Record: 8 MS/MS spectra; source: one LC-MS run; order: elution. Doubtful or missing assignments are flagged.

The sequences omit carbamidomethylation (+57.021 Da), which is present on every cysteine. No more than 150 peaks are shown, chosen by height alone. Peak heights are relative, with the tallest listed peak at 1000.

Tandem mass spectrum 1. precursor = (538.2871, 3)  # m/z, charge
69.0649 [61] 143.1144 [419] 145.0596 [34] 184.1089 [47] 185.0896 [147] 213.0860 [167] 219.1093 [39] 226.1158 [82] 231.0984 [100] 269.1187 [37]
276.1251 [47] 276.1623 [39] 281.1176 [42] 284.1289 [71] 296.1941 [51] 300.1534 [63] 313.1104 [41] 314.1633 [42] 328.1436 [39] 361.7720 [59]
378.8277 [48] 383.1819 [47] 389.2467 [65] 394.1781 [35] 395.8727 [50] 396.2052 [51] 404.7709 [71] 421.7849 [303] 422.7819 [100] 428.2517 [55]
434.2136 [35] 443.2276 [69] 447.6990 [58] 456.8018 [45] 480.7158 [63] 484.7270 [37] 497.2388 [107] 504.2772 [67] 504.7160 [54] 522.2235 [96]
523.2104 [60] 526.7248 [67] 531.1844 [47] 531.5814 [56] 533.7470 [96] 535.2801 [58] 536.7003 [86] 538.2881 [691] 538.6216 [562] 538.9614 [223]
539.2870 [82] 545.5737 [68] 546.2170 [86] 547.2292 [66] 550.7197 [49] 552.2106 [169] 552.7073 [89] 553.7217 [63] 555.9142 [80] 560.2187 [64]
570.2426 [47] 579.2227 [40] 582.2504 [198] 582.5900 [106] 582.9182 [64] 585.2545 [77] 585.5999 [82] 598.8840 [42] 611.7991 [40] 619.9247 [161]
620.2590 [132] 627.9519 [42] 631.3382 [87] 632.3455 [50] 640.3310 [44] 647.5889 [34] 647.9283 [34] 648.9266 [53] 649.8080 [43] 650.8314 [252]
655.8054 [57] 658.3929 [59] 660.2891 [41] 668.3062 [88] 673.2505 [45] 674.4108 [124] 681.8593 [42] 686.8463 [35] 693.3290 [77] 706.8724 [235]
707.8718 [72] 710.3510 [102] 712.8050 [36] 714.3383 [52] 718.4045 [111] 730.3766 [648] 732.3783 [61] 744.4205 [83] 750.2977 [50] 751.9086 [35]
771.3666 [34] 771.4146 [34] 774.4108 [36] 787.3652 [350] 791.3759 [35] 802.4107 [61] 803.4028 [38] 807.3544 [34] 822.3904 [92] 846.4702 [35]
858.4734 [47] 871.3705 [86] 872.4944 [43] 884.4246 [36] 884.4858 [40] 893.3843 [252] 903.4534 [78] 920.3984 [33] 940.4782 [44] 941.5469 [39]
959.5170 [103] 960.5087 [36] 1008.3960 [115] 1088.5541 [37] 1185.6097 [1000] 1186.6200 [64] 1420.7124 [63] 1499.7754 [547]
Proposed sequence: LSINPETKPEDLTR [99%]
Labelled peaks: y2 at 276.1623, y3 at 389.2467, y4 at 504.2772, y6 at 730.3766, y7 at 858.4734, y8 at 959.5170, y9 at 1088.5541, y10 at 1185.6097, y12^2 at 706.8724, y13 at 1499.7754, b4 at 428.2517, b3-18 at 296.1941, b13-18 at 1420.7124, precursor^3 at 538.2881, precursor^3 isotope at 538.6216, precursor^3 2nd isotope at 538.9614, y10 isotope at 1186.6200

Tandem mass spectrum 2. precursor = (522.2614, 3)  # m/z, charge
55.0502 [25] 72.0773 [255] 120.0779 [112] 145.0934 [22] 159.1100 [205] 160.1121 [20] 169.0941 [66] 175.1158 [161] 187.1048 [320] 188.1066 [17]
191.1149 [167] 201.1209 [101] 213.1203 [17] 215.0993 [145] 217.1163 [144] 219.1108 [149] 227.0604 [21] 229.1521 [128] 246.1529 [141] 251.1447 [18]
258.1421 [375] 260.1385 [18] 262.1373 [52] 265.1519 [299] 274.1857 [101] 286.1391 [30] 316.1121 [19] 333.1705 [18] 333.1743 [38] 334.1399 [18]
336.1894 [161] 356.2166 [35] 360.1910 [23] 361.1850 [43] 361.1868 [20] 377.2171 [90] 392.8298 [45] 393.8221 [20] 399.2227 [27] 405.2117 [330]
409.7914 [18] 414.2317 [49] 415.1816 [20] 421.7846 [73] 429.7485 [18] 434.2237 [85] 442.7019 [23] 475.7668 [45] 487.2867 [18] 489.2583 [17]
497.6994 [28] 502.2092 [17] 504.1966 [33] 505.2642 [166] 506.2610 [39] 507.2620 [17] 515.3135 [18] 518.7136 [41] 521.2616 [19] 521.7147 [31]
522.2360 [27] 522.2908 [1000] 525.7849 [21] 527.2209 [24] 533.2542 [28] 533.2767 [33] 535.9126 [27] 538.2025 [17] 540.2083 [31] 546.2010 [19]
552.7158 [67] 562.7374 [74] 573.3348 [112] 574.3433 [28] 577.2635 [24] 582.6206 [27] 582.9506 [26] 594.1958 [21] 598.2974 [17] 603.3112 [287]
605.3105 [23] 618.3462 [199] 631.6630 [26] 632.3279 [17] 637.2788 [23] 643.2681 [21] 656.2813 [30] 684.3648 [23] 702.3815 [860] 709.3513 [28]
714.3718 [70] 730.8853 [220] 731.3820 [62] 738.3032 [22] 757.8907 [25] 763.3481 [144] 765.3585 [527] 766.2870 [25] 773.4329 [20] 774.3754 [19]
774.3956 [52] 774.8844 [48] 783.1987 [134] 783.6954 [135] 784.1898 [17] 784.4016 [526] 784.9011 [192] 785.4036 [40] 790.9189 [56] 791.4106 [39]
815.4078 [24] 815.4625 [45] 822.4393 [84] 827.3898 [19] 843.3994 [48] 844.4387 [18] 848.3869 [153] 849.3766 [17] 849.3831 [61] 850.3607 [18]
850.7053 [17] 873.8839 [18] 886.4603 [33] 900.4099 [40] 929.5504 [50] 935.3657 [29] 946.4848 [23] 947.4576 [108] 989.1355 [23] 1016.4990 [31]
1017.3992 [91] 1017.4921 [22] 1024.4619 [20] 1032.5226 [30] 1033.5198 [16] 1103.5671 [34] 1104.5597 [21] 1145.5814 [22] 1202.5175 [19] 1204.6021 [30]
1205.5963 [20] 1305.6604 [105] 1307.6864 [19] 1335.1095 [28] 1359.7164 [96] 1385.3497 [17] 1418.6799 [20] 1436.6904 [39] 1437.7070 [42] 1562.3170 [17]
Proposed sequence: KMTTAAEDVLATADK [90%]
Labelled peaks: y2 at 262.1373, y3 at 333.1743, y4 at 434.2237, y5 at 505.2642, y6 at 618.3462, y10 at 1032.5226, y11 at 1103.5671, y12 at 1204.6021, y13 at 1305.6604, y14 at 1436.6904, b2 at 260.1385, b3 at 361.1850, b5 at 533.2767, b8 at 848.3869, b9 at 947.4576, b14 at 1418.6799, y8-17 at 815.4078, b8 isotope at 849.3831, y10 isotope at 1033.5198, y12 isotope at 1205.5963

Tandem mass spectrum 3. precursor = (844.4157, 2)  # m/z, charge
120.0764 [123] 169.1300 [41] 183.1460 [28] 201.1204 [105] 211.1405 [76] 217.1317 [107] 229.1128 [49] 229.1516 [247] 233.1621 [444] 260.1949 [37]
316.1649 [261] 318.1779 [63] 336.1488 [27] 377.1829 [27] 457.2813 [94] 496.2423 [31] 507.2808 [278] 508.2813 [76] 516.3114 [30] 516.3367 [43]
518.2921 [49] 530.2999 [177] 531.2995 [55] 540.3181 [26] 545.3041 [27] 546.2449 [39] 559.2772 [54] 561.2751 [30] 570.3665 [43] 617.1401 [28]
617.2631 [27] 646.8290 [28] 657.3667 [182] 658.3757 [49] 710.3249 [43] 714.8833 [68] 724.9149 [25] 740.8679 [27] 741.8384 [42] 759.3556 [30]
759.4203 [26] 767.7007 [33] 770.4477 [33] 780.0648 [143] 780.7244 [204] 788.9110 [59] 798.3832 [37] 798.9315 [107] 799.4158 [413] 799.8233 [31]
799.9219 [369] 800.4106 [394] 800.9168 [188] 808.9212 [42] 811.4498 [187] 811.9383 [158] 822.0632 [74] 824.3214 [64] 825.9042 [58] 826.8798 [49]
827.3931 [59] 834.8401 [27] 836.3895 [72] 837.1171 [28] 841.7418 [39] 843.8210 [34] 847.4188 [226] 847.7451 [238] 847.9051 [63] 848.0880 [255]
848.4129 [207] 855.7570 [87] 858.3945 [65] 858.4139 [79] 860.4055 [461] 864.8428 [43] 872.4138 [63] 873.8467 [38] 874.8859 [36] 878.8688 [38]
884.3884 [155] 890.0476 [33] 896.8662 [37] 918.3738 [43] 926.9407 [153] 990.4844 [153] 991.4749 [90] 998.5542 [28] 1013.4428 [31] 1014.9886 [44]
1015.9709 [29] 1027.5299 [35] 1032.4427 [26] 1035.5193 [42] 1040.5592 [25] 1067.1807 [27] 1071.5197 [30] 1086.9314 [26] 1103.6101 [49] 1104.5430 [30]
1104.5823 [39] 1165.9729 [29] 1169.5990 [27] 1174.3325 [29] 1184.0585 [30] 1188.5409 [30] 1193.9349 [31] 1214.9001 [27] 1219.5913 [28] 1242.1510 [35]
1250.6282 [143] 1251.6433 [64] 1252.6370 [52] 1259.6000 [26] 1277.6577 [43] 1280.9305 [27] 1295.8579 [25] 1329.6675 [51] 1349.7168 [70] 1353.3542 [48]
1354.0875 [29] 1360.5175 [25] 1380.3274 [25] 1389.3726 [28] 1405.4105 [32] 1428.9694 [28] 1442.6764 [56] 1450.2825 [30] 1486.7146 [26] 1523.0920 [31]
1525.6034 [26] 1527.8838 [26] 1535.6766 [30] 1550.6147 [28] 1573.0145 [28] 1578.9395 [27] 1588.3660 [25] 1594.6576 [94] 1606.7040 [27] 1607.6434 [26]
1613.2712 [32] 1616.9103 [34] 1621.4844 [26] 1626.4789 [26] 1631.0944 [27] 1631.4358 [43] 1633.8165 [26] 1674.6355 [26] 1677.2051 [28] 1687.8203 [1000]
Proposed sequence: DSGVDESDLLPINASR [90%]
Labelled peaks: y6 at 657.3667, y7 at 770.4477, y9 at 998.5542, y12 at 1329.6675, y13^2 at 714.8833, b9 at 918.3738, y3-17 at 316.1649, b10-18 at 1013.4428, precursor at 1687.8203, y6 isotope at 658.3757

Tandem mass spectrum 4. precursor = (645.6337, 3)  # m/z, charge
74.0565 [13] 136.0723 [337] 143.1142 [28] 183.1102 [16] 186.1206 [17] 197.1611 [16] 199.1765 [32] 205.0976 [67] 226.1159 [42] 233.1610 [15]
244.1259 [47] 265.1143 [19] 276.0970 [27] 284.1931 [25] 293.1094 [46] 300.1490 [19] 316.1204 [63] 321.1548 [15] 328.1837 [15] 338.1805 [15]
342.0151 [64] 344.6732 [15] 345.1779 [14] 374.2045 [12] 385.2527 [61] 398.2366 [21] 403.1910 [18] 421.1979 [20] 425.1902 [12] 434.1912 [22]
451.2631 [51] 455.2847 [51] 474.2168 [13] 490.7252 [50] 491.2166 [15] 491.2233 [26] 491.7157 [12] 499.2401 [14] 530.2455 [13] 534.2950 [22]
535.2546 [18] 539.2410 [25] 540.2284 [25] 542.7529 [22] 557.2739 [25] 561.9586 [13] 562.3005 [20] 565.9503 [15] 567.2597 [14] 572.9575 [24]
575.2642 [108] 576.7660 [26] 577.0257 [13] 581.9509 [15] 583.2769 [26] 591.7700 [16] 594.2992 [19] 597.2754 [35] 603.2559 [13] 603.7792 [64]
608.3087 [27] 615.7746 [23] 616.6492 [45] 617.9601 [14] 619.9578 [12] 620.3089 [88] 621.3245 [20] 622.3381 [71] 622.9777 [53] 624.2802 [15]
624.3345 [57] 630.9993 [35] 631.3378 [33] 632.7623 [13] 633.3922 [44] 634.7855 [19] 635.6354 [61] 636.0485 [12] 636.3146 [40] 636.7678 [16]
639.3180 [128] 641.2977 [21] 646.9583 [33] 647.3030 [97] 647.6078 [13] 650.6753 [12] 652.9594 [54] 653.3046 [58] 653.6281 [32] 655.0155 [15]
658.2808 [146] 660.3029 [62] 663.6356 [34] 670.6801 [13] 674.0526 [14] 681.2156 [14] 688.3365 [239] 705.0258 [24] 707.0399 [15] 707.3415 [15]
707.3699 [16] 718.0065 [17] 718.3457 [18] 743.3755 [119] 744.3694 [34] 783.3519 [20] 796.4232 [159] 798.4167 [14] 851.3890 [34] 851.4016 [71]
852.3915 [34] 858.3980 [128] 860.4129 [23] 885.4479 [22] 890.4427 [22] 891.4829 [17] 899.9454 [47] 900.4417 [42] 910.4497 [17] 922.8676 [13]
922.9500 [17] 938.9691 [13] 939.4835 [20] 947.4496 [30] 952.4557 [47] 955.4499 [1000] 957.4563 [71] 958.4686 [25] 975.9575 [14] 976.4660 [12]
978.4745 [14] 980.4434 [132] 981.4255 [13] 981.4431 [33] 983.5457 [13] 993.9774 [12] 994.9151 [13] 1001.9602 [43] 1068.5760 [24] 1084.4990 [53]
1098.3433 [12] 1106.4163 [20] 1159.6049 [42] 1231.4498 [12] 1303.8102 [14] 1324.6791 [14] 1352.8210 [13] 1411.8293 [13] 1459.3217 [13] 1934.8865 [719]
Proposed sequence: KEDAMLYEPDYELYR [90%]
Labelled peaks: y2 at 338.1805, y3 at 451.2631, y5 at 743.3755, y6 at 858.3980, y7 at 955.4499, y8 at 1084.4990, y8^2 at 542.7529, y9^2 at 624.2802, b6 at 688.3365, b6^2 at 344.6732, b7 at 851.4016, b8 at 980.4434, b8^2 at 490.7252, y2-17 at 321.1548, y4-18 at 562.3005, y9-17^2 at 615.7746, b9-18^2 at 530.2455, precursor at 1934.8865, b6^2 isotope at 345.1779, b8^2 isotope at 491.2233, b8 isotope at 981.4431

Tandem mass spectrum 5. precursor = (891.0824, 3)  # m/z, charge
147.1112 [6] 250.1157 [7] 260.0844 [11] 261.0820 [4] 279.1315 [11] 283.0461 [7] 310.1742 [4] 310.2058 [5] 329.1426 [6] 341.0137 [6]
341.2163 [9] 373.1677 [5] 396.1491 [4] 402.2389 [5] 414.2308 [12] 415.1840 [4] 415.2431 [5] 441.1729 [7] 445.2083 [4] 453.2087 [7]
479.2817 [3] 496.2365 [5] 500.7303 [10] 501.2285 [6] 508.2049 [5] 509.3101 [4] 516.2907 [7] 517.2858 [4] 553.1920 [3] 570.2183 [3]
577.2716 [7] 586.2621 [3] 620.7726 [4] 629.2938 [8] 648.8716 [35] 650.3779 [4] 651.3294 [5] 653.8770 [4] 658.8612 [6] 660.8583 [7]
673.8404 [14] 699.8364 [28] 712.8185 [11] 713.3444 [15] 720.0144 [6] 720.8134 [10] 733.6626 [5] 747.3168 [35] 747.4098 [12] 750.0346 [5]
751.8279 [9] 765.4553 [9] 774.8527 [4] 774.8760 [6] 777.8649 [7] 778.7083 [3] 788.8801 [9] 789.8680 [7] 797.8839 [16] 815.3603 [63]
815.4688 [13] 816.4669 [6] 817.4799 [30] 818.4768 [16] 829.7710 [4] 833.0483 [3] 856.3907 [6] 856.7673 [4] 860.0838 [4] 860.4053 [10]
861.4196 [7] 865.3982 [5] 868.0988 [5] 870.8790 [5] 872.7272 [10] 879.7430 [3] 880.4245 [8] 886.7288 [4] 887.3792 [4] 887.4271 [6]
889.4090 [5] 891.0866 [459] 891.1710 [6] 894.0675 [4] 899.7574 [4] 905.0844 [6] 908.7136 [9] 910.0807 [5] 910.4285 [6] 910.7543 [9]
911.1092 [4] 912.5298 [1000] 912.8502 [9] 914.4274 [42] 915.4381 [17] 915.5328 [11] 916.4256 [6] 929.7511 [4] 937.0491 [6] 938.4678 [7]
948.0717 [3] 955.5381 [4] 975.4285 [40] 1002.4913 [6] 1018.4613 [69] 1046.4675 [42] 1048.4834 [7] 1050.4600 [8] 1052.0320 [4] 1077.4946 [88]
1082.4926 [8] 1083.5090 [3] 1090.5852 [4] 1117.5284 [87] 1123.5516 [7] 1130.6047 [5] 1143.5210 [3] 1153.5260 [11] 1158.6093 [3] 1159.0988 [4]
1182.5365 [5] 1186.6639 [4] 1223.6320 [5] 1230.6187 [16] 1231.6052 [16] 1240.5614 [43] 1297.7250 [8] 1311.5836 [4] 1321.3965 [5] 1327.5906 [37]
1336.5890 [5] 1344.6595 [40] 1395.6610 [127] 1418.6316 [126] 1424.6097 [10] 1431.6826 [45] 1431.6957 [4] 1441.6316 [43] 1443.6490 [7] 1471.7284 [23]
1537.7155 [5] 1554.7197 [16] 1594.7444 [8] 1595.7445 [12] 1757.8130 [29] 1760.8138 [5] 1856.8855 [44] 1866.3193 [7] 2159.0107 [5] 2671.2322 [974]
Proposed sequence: AADRYPNTEVLNSYYVGEDGFYK [90%]
Labelled peaks: y1 at 147.1112, y2 at 310.1742, y5 at 629.2938, y7 at 815.3603, y8 at 914.4274, y9 at 1077.4946, y10 at 1240.5614, y11 at 1327.5906, y12 at 1441.6316, y13 at 1554.7197, y13^2 at 777.8649, b5 at 577.2716, b8^2 at 445.2083, b9 at 1018.4613, b10 at 1117.5284, b11 at 1230.6187, b12 at 1344.6595, b13 at 1431.6826, b14 at 1594.7444, b14^2 at 797.8839, b15 at 1757.8130, b16 at 1856.8855, y12-17 at 1424.6097, b9-18^2 at 500.7303, b14-18^2 at 788.8801, precursor^3 at 891.0866, precursor at 2671.2322, b9-18^2 isotope at 501.2285, y8 isotope at 915.4381, b14 isotope at 1595.7445

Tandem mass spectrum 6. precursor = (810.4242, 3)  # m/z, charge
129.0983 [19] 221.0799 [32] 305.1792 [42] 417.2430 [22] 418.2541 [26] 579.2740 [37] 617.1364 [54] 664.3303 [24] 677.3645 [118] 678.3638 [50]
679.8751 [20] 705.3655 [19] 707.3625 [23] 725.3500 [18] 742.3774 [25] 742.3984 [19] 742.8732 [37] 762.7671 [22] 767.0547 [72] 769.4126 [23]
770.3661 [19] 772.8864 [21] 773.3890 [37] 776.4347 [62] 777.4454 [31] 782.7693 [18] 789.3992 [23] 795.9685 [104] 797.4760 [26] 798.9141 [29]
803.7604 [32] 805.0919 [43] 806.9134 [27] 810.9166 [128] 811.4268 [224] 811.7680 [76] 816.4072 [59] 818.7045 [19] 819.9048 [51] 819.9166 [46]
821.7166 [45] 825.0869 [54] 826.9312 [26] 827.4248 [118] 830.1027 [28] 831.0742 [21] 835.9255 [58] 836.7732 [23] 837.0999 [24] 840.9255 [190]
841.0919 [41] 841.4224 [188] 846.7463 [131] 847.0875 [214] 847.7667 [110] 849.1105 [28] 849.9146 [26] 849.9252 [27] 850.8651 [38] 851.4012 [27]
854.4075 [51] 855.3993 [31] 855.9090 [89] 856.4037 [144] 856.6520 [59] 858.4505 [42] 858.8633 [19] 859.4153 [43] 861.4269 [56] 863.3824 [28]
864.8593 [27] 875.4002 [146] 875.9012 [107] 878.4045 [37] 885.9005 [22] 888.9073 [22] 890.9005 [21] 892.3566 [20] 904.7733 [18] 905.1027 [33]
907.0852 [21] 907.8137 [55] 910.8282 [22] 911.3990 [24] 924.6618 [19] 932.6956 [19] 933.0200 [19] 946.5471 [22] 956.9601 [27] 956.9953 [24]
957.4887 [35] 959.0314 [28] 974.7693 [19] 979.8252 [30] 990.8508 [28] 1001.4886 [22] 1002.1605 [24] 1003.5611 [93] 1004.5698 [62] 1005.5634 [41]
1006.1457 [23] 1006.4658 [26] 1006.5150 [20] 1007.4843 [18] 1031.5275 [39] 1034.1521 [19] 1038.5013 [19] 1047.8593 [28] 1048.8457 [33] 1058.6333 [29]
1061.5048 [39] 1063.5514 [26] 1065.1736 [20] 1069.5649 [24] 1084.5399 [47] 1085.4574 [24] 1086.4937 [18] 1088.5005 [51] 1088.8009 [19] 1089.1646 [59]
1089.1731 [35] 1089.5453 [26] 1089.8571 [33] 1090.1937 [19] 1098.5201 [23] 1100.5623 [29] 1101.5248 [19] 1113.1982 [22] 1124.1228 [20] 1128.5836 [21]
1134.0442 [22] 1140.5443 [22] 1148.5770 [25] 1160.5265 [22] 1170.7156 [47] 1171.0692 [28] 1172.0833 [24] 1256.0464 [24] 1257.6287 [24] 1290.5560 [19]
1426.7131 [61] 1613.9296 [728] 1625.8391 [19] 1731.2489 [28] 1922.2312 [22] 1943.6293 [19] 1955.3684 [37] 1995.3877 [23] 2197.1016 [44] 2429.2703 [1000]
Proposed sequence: GVPGVESSTGSLGQGLGVAVGMAIASK [60%]
Labelled peaks: y3 at 305.1792, y7 at 677.3645, y8 at 776.4347, y10 at 946.5471, y11 at 1003.5611, y15^2 at 679.8751, b16 at 1426.7131, y25-17^2 at 1128.5836, precursor at 2429.2703, y7 isotope at 678.3638, y11 isotope at 1004.5698

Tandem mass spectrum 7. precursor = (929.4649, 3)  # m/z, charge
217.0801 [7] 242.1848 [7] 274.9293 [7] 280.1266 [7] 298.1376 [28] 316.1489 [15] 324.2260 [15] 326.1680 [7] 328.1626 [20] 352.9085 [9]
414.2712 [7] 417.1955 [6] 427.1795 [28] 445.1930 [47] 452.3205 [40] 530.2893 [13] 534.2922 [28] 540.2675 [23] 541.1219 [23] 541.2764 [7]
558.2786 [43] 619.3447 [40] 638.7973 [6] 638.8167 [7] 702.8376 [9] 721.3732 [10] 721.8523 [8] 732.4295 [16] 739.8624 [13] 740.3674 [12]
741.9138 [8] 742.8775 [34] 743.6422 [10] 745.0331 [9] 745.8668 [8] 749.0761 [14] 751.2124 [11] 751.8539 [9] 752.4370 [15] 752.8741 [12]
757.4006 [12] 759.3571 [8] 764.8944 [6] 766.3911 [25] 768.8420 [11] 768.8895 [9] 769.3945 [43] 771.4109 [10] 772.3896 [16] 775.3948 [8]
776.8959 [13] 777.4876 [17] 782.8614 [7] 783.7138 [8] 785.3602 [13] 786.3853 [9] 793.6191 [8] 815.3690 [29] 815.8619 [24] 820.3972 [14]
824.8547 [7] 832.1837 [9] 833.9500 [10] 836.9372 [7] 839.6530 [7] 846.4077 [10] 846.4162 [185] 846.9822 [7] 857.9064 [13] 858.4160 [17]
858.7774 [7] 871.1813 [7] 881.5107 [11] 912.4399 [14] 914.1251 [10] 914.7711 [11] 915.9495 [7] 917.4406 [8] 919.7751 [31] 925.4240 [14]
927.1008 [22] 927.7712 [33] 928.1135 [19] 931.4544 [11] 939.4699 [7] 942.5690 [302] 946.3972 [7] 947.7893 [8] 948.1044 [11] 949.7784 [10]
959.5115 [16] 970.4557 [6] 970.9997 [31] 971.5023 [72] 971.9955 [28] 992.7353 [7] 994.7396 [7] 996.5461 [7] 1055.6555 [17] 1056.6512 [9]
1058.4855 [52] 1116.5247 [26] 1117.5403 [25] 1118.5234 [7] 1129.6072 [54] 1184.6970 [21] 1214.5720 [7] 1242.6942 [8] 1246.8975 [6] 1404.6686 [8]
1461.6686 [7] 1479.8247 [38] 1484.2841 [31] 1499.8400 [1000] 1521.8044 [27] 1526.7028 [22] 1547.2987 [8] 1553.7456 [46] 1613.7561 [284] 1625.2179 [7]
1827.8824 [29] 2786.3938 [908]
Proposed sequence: VSHSECVIGFPETTIGLLPGWSGSQK [60%]
Labelled peaks: y8 at 846.4162, y9 at 959.5115, y11 at 1129.6072, y12 at 1242.6942, b8 at 912.4399, b10 at 1116.5247, b16^2 at 857.9064, b17 at 1827.8824, b18^2 at 970.9997, b14-18 at 1526.7028, b15-18^2 at 820.3972, precursor at 2786.3938, b16^2 isotope at 858.4160, b18^2 isotope at 971.5023, b18^2 2nd isotope at 971.9955

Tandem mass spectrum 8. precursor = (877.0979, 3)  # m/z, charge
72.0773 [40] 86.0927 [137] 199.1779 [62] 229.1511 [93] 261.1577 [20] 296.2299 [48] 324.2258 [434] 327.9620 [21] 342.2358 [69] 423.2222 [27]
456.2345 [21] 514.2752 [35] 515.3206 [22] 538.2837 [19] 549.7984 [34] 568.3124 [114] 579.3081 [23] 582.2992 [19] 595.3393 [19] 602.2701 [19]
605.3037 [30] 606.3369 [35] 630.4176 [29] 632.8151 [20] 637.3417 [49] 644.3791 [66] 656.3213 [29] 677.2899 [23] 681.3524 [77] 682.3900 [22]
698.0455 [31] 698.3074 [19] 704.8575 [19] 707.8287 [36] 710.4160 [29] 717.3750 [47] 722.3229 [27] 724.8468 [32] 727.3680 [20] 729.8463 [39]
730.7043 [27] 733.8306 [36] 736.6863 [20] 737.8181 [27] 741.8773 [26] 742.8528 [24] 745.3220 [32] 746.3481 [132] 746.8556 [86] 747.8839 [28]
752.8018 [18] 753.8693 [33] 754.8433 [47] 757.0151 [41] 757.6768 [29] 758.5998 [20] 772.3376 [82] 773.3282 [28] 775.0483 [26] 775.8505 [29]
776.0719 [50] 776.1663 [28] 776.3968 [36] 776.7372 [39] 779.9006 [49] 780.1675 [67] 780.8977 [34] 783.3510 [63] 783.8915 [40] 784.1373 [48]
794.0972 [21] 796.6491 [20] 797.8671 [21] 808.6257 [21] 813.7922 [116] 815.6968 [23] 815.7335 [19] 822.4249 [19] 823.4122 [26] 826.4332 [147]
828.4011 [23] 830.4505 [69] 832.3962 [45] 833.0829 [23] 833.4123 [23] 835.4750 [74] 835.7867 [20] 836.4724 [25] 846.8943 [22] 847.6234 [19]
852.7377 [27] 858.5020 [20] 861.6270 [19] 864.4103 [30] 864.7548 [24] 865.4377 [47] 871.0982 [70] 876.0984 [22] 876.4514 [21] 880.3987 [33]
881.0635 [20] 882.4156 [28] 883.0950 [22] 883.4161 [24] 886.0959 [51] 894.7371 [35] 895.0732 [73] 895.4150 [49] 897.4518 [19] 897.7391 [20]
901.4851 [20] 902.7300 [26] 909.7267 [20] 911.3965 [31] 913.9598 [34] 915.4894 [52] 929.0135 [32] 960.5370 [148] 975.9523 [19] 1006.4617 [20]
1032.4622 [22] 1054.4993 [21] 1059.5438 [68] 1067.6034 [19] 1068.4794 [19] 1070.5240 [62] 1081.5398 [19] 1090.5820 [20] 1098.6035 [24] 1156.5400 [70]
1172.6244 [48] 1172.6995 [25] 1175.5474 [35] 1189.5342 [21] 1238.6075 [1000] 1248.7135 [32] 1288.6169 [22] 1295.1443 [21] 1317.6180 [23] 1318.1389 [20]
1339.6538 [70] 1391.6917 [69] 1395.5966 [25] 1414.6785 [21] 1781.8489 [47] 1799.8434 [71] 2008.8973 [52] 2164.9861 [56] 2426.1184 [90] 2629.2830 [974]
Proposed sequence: IINFGVGEPDFTTPAGEINYAFEK [90%]
Labelled peaks: y3 at 423.2222, y9 at 1070.5240, y11 at 1238.6075, y12 at 1339.6538, y16 at 1799.8434, b6 at 644.3791, b8 at 830.4505, b13 at 1391.6917, y16-18 at 1781.8489, a2 at 199.1779, precursor-18^3 at 871.0982, precursor at 2629.2830

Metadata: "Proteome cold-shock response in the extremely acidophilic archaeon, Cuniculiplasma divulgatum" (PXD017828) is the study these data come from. The sample analysed here came from Cuniculiplasma divulgatum. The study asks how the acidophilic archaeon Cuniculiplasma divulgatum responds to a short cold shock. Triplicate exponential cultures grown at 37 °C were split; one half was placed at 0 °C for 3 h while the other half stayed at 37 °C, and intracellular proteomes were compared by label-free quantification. Recorded for this sample: strain: S5 (JCM 30642T); material: cells; medium: modified DSMZ medium 88. Digestion was done with trypsin.